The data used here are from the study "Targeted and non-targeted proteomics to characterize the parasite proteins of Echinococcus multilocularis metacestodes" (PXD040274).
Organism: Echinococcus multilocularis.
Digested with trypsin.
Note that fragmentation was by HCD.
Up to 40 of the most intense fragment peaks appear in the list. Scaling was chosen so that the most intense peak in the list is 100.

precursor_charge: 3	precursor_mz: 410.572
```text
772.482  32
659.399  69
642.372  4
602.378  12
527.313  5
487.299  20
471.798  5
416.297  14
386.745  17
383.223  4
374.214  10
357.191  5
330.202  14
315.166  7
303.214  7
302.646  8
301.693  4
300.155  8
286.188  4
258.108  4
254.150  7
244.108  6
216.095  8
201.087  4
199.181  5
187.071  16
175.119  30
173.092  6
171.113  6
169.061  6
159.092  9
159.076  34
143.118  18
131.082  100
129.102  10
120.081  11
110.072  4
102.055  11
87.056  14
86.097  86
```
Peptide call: SAEGIIGWLKR (99%)
Molecular formula: C56H92N16O15 | Theoretical neutral mass: 1228.6928 Da | Matched intensity: 83% | Bond coverage: 8 of 10 | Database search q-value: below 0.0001 | Protein match: Protein disulfide-isomerase (EmuJ_000094600, A0A087VY02) | Taxon: Echinococcus multilocularis | Neutral mass: 1228.694 Da | Order taken from the database: S1-A2, G4-I5
Explained peaks: 131.08 is a2, 86.10 is imm(L/I), 659.40 is y5, 159.08 is b2, 772.48 is y6, 175.12 is y1, 143.12 is internal-GI-28, 386.75 is y6^2, 187.07 is internal-EG, 416.30 is y3, 330.20 is y5^2, 602.38 is y4, 102.06 is imm(E), 159.09 is imm(W), 300.16 is internal-EGI, 303.21 is y2, 171.11 is internal-GI, 244.11 is internal-GW, 169.06 is internal-EG-18, 173.09 is internal-AE-28, 471.80 is y8^2, 527.31 is y9-18^2, 357.19 is internal-IGW, 258.11 is internal-AEG, 201.09 is internal-AE, 301.69 is y4^2, 642.37 is y5-17, 286.19 is y2-17